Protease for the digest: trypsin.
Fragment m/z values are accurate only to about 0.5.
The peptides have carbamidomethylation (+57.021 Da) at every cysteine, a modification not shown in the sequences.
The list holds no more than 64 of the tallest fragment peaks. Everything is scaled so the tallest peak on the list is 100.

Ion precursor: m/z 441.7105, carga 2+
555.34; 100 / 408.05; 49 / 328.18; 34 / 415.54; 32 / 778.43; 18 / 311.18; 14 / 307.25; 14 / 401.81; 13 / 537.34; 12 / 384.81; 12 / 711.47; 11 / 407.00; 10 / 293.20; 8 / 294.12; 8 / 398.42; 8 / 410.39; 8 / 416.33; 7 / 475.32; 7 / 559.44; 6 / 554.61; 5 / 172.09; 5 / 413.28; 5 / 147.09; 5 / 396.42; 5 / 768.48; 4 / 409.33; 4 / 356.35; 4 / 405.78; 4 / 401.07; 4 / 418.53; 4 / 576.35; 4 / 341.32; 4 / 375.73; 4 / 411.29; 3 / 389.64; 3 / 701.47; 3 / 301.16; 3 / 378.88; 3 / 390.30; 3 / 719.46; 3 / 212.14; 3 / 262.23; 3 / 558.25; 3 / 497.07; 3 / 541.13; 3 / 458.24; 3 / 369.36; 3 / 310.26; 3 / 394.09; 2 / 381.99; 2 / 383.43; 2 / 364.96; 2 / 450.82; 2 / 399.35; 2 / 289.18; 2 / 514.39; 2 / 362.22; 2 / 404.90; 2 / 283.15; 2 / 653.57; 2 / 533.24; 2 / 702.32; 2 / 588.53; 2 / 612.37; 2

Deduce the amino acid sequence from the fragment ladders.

With m/z 441.7105 and charge 2+, the precursor has a neutral mass of 881.406 Da.

y fragments, read from the C-terminus, starting with one water and one proton (19.018):
y1 147.09: +128.07 = K/Q
y2 307.25: +160.16 = C(+57.02)
y3 408.05: +100.80 = T
y4 555.34: +147.29 = F
y(n) 711.47: +156.13 = a gap, perhaps R, or G + V
y(n) 768.48: +57.01 = G
Step from the last y ion to MH+: 113.93 = N

b series, read from the N-terminus, beginning at a proton (1.007):
b2 172.09: +171.08 = a gap, perhaps G + N
b(n) 328.18: +156.09 = a gap, perhaps R, or G + V
b(n) 475.32: +147.14 = F
b(n) 576.35: +101.03 = T
Whole peptide (MH+, less water) minus the last b ion: 288.05 = a gap, perhaps C(+57.02) + K/Q

Sequence with mass gaps: NG{156.09}FTC(K/Q).

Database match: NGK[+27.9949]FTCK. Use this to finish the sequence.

K[+27.9949] accounts for the 156.09 gap (calc. 156.090).
The peptide's calculated mass is 881.407 Da.

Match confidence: 0.90
Peak assignments: 147.09 y(1), 307.25 y(2), 408.05 y(3), 555.34 y(4), 711.47 y(5), 768.48 y(6), 384.81 y(6)^2, 172.09 b(2), 328.18 b(3), 475.32 b(4), 576.35 b(5), 390.30 y(3)-H2O, 537.34 y(4)-H2O, 310.26 b(3)-H2O, 311.18 b(3)-NH3, 458.24 b(4)-NH3, 558.25 b(5)-H2O